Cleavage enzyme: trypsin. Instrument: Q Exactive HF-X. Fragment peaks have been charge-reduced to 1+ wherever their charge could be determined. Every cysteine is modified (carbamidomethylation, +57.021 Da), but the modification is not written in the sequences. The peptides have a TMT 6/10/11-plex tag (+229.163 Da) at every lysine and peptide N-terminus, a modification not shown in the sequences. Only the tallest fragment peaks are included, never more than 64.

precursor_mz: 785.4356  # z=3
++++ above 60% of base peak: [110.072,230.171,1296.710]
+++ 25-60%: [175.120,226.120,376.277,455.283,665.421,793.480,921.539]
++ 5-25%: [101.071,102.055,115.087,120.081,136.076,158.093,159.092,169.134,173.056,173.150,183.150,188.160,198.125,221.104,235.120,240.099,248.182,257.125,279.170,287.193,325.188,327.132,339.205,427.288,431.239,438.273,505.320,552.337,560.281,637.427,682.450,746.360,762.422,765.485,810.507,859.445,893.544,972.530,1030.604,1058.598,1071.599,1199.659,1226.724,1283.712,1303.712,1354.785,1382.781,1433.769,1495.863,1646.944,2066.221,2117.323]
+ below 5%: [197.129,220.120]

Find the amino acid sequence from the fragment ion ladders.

The precursor at m/z 785.4356 with charge 3+ has a neutral mass of 2353.285 Da.

y ions in order from the C-terminus, measured from water plus a proton (19.018):
y1 175.120: +156.102 = R
y3 431.239: +256.119 = a gap consistent with Q + Q
y4 560.281: +129.042 = E
y5 746.360: +186.079 = W
y6 859.445: +113.085 = L/I
y7 972.530: +113.085 = L/I
y8 1071.599: +99.069 = V
y9 1199.659: +128.060 = Q
y10 1296.710: +97.051 = P
y11 1433.769: +137.059 = H
MH+ minus the last y ion: 920.52 = residues left unassigned

From a start of one proton (1.007), the b ions read from the N-terminal end:
b1 287.193: +286.186 = G with the terminal +229.16
b3 455.283: +168.090 = perhaps A + P (order unknown)
b4 552.337: +97.054 = P
b5 665.421: +113.084 = L/I
b6 793.480: +128.059 = Q
b7 921.539: +128.059 = Q
b8 1058.598: +137.059 = H
b10 1283.712: +225.114 = perhaps P + Q (order unknown)
b11 1382.781: +99.069 = V
b12 1495.863: +113.082 = L/I

Sequence with mass gaps: G{168.090}PLQQHPQVLLWE{256.119}R. I and L are not distinguished.

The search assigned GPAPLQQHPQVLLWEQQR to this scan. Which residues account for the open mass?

- PA: calculated 168.090, observed 168.090
- QQ: calculated 256.117, observed 256.119
The whole peptide comes to 2353.286 Da, against 2353.285 measured.

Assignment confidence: almost certain, 99%
Annotated peaks:
  110.072 imm H
  230.171 intact tag
  1296.710 y10
  455.283 b3
  793.480 b6
  665.421 b5
  226.120 int. PQ
  921.539 b7
  175.120 y1
  101.071 imm Q
  552.337 b4
  325.188 int. PQV
  972.530 y7
  1071.599 y8
  859.445 y6
  637.427 a5
  746.360 y5
  431.239 y3
  339.205 int. PLQ
  1058.598 b8
  427.288 a3
  893.544 a7
  438.273 int. PQVL
  1283.712 b10
  1030.604 a8
  287.193 b1
  159.092 imm W
  1382.781 b11
  1199.659 y9
  1495.863 b12
  765.485 a6
  235.120 int. HP
  102.055 imm E
  158.093 y1-NH3
  1433.769 y11
  1354.785 a11
  198.125 int. PQ-CO
  257.125 int. QQ
  560.281 y4